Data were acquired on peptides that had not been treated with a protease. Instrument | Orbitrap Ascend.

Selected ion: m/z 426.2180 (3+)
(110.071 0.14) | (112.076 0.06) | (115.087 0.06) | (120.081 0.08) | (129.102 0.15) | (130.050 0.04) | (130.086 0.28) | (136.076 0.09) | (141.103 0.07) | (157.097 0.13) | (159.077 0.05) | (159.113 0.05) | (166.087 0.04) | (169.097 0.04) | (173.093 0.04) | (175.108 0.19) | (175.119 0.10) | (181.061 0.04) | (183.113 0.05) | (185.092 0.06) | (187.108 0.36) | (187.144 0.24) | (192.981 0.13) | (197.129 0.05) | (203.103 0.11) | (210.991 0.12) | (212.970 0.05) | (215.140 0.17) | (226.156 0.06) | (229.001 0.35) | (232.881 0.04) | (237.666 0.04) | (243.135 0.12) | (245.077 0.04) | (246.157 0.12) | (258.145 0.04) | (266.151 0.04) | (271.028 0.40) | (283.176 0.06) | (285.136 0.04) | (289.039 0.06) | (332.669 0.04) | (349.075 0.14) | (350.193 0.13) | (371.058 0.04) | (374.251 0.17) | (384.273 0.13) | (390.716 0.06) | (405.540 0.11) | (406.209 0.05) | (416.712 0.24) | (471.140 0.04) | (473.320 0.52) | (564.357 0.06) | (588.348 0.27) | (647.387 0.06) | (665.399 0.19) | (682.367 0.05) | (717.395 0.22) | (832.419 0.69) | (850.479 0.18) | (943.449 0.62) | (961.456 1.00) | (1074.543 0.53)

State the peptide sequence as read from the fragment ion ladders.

The precursor appears at m/z 426.2180 with charge 3+; its neutral mass is 1275.632 Da.

Starting from water plus a proton (19.018), the y series reads from the C-terminus:
y1 175.119: +156.101 = R
y2 246.157: +71.038 = A
y3 374.251: +128.094 = K
y4 473.320: +99.069 = V
y5 588.348: +115.028 = D
y6 717.395: +129.047 = E
y7 832.419: +115.024 = D
y8 961.456: +129.037 = E
y9 1074.543: +113.087 = L/I
Last y -> MH+ (whole peptide): 202.10 = a gap that fits A + M, or C + V, or T + T (order open)

So far the sequence reads [202.10 Da]LEDEDVKAR, with masses in place of the unread parts. Leu and Ile weigh the same, so both are written L.

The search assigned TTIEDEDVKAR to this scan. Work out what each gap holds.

202.10 = TT (calculated 202.095)
Whole peptide: calculated 1275.631 Da, measured 1275.632.

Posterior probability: 0.99
Marked peaks: a2 = 175.108; y1 = 175.119; b2-H2O = 185.092; int(TI-CO) = 187.144; int(TI-H2O) = 197.129; b2 = 203.103; int(TI) = 215.140; int(IE) = 243.135; int(ED) = 245.077; y2 = 246.157; y6-H2O++ = 350.193; y3 = 374.251; y7++ = 416.712; y4 = 473.320; y5 = 588.348; y6 = 717.395; y7 = 832.419; y8-H2O = 943.449; y8 = 961.456; y9 = 1074.543